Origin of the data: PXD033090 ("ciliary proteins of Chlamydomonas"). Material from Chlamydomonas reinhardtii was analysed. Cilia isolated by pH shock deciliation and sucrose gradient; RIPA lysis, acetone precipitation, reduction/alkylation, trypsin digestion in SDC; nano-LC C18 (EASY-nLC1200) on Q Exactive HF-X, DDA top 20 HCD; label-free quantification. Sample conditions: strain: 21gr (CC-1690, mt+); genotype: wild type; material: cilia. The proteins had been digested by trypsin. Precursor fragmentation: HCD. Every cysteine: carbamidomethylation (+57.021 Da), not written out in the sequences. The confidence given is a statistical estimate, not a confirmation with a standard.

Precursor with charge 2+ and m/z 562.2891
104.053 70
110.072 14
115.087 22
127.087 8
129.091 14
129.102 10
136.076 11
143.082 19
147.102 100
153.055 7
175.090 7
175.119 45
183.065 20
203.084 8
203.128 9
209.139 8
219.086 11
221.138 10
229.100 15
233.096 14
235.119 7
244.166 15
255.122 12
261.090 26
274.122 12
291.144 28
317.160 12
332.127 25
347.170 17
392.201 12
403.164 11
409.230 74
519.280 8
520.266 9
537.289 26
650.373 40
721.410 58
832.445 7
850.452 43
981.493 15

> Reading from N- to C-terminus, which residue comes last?
Arginine (R)

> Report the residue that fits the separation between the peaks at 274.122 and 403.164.
The gap comes to 129.042. The residue that fits is glutamate (E), residue mass 129.043.

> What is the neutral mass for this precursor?
Take the m/z, subtract 1.00728, multiply what remains by 2, and you get 1122.564 Da.

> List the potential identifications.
{"AAMEALQPHR": "very high"}

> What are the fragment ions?
104.053: immonium M | 110.072: immonium H | 115.087: a2 | 143.082: b2 | 175.090: internal AM-CO | 175.119: y1 | 203.084: internal AM | 233.096: internal ME-CO | 235.119: internal PH | 261.090: internal ME | 274.122: b3 | 332.127: internal AME | 392.201: y3-NH3 | 403.164: b4 | 409.230: y3 | 519.280: y4-H2O | 520.266: y4-NH3 | 537.289: y4 | 650.373: y5 | 721.410: y6 | 832.445: y7-H2O | 850.452: y7 | 981.493: y8

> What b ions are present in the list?
b2, b3 and b4.

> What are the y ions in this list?
y1, y3, y4, y5, y6, y7 and y8.